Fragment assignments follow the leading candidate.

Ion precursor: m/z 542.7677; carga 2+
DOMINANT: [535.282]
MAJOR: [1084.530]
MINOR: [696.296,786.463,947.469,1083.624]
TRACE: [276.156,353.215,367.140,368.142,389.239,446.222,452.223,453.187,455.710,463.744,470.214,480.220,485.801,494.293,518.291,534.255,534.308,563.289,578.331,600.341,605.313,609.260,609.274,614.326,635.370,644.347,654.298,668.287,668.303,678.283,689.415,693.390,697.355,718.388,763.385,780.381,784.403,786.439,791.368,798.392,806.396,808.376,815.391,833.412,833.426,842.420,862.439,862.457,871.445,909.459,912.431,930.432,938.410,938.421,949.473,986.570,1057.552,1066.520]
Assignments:
- y2 +EK, 276.156
- y3 +L, 389.239
- y5 +ES, 605.313
- y7 +DI, 833.426
- y8 +N, 947.469
- b3 +HND, 367.140
- b4 +I, 480.220
- b5 +E, 609.260
- b6 +S, 696.296
- b8 +LE, 938.421
- y8-NH3, 930.432
- b6-H2O, 678.283
- b7-H2O, 791.368
- a4, 452.223
- a6, 668.303
- precursor-NH3 2+, 534.255
- precursor, 1084.530
Leading candidate: HNDIESLEK
Match probability: 99%
Mods: none
Monoisotopic mass: 1083.5197 Da
Cleavages seen: 8 of 8
Precursor neutral mass: 1083.521 Da
Order not shown by the fragments: none

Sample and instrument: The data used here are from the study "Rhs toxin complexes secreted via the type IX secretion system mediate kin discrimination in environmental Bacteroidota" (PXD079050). The sample is from Chryseobacterium nematophagum. Recorded for this sample: material: culture supernatant (secreted proteins); time: overnight culture; extract: TCA precipitation. Enzymatic digestion was performed using trypsin. Analysis was carried out on timsTOF HT.